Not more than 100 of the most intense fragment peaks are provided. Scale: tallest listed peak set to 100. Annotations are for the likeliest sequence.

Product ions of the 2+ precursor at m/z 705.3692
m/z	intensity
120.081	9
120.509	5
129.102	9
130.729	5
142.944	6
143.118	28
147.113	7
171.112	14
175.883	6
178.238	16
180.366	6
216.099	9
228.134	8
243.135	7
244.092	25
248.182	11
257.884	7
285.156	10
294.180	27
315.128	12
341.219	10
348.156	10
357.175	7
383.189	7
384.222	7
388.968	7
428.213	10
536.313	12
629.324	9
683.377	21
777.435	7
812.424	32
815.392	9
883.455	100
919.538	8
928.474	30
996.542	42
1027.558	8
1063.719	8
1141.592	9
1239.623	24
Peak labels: 120.081 imm(F); 129.102 y1-H2O; 143.118 a2; 147.113 y1; 171.112 b2; 216.099 internal NE-CO; 243.135 internal EL; 244.092 internal NE; 285.156 b3; 294.180 y2; 315.128 internal ANE; 348.156 internal AEF; 357.175 internal NEL; 428.213 internal ANEL; 536.313 y4; 683.377 y5; 812.424 y6; 883.455 y7; 996.542 y8; 1239.623 y10
ID: VANELAEFLEFK, probability 0.99
Modifications: none | Formula: C66H100N14O20 | Monoisotopic mass: 1408.7238 Da | Share of listed intensity explained: 69% | Taxon: Trichoplusia ni | Precursor neutral mass: 1408.724 Da

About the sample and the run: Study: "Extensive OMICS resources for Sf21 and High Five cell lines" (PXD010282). Species in the dataset: Spodoptera frugiperda and Trichoplusia ni. Cleaved with trypsin. Peaks come from MaxQuant's processed lists, in which most multiply charged fragments are given as 1+.